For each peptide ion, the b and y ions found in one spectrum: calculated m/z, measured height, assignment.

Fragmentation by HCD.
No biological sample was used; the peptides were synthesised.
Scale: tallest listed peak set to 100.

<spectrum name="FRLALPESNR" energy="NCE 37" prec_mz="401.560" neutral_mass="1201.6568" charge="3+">
<m_z>152.59 175.12 209.13 244.65 289.16 301.65 304.18 376.19 417.26 488.30 505.24 601.38 602.29 715.37</m_z>
<height>0.2 32.3 1.8 0.7 6.5 24.1 47.0 74.1 34.8 100.0 84.2 38.8 67.7 0.6</height>
<assignment>"b2²⁺" "y1" "b3²⁺" "b4²⁺" "y2" "y5²⁺" "b2" "y3" "b3" "b4" "y4" "b5" "y5" "y6"</assignment>
</spectrum>

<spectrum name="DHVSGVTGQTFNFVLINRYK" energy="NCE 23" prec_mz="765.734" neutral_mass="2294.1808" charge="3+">
<m_z>147.11 253.09 352.16 439.19 453.28 491.73 496.22 526.82 565.27 580.32 595.28 622.29 693.40 695.82 696.33 707.90 745.36 771.92 800.44 806.49 850.96 881.41 900.49 905.56 929.00 972.52 982.46 1022.05 1052.63 1166.67 1243.57 1313.74</m_z>
<height>1.4 69.9 54.0 10.7 1.7 4.6 3.9 1.4 1.3 8.1 9.9 5.6 9.1 10.5 12.3 1.2 4.7 1.9 8.9 15.9 21.6 2.3 6.8 7.4 24.3 100.0 2.2 59.6 1.8 5.4 1.3 1.7</height>
<assignment>"y1" "b2" "b3" "b4" "y7²⁺" "b10²⁺" "b5" "y8²⁺" "b11²⁺" "y4" "b6" "b12²⁺" "y5" "b13²⁺" "b7" "y11²⁺" "b14²⁺" "y12²⁺" "y13²⁺" "y6" "y14²⁺" "b9" "y15²⁺" "y7" "y16²⁺" "y17²⁺" "b10" "y18²⁺" "y8" "y9" "b12" "y10"</assignment>
</spectrum>

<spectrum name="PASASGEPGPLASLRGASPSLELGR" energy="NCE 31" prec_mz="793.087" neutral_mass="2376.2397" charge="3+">
<m_z>169.10 175.12 232.14 256.13 327.17 345.22 414.20 471.22 474.27 600.26 628.36 671.88 697.32 707.39 763.94 771.44 812.46 840.97 858.47 889.50 954.02 982.53 986.53 1017.02 1026.05 1061.57 1105.08 1140.60</m_z>
<height>18.7 1.9 0.5 15.8 7.3 3.4 4.3 1.0 0.3 13.0 0.5 1.5 0.5 2.3 0.4 1.3 3.3 5.4 1.0 100.0 6.3 24.5 2.0 2.3 27.6 10.3 29.3 10.9</height>
<assignment>"b2" "y1" "y2" "b3" "b4" "y3" "b5" "b6" "y4" "b7" "y12²⁺" "y13²⁺" "b8" "y14²⁺" "y15²⁺" "y7" "y16²⁺" "y17²⁺" "y8" "y18²⁺" "y19²⁺" "y20²⁺" "y10" "b22²⁺" "y21²⁺" "y22²⁺" "y23²⁺" "y24²⁺"</assignment>
</spectrum>

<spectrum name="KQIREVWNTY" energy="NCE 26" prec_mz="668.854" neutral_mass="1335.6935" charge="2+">
<m_z>182.08 257.16 283.13 370.24 377.73 397.17 470.77 526.35 527.79 578.32 583.25 655.39 754.46 940.54 967.46 1054.58 1080.55 1155.63 1208.61</m_z>
<height>17.2 2.0 44.0 2.3 2.3 6.9 12.9 3.3 60.0 100.0 6.5 7.5 36.2 48.3 8.0 53.8 20.1 8.3 28.5</height>
<assignment>"y1" "b2" "y2" "b3" "b6²⁺" "y3" "b7²⁺" "b4" "b8²⁺" "b9²⁺" "y4" "b5" "b6" "b7" "y7" "b8" "y8" "b9" "y9"</assignment>
</spectrum>

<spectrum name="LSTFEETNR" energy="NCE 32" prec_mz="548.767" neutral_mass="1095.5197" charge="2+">
<m_z>175.12 201.12 289.16 302.17 324.65 390.21 398.19 448.71 492.23 519.25 578.28 648.29 795.36 896.41 983.44</m_z>
<height>9.2 24.1 5.8 2.7 0.5 20.9 13.3 4.3 1.3 50.1 0.4 100.0 71.7 63.2 48.2</height>
<assignment>"y1" "b2" "y2" "b3" "y5²⁺" "y3" "y6²⁺" "y7²⁺" "y8²⁺" "y4" "b5" "y5" "y6" "y7" "y8"</assignment>
</spectrum>

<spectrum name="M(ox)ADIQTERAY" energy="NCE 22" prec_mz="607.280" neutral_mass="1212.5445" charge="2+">
<m_z>182.08 219.08 253.12 334.11 384.19 409.22 440.73 447.19 481.22 498.24 516.74 538.26 639.31 676.30 767.37 805.34 880.45 961.44 995.48 1032.48 1066.52</m_z>
<height>7.7 58.0 8.2 47.8 1.4 21.2 2.1 40.0 22.7 1.4 47.7 21.0 71.9 7.4 100.0 5.5 44.6 11.1 73.3 6.5 13.1</height>
<assignment>"y1" "b2" "y2" "b3" "y6²⁺" "y3" "y7²⁺" "b4" "b8²⁺" "y8²⁺" "b9²⁺" "y4" "y5" "b6" "y6" "b7" "y7" "b8" "y8" "b9" "y9"</assignment>
</spectrum>

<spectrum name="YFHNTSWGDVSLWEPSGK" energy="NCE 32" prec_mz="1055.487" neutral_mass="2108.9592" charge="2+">
<m_z>147.11 204.13 291.17 388.22 448.20 517.26 554.73 562.24 647.78 663.29 703.34 750.32 797.36 816.43 900.42 903.46 936.40 973.96 993.42 1002.53 1108.45 1117.55 1174.57 1207.52 1294.55 1360.65 1407.63 1447.69 1548.73 1593.71 1662.78 1722.75 1799.83</m_z>
<height>2.2 12.0 12.3 100.0 29.2 15.2 0.9 10.4 0.8 7.8 14.0 3.8 0.8 4.9 11.6 9.7 4.2 0.8 1.3 6.6 8.9 2.5 11.8 6.0 4.4 7.1 4.9 6.5 7.2 4.0 5.8 6.1 1.0</height>
<assignment>"y1" "y2" "y3" "y4" "b3" "y5" "b9²⁺" "b4" "b11²⁺" "b5" "y6" "b6" "b13²⁺" "y7" "y16²⁺" "y8" "b7" "y17²⁺" "b8" "y9" "b9" "y10" "y11" "b10" "b11" "y12" "b12" "y13" "y14" "b13" "y15" "b14" "y16"</assignment>
</spectrum>

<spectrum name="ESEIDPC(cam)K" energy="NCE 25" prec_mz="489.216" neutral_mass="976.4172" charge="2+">
<m_z>147.11 217.08 307.14 316.66 346.12 381.18 404.20 424.69 459.21 519.22 632.31 761.35 848.38</m_z>
<height>18.8 11.2 7.9 4.7 7.1 2.4 100.0 9.7 2.7 92.5 33.6 17.0 5.5</height>
<assignment>"y1" "b2" "y2" "y5²⁺" "b3" "y6²⁺" "y3" "y7²⁺" "b4" "y4" "y5" "y6" "y7"</assignment>
</spectrum>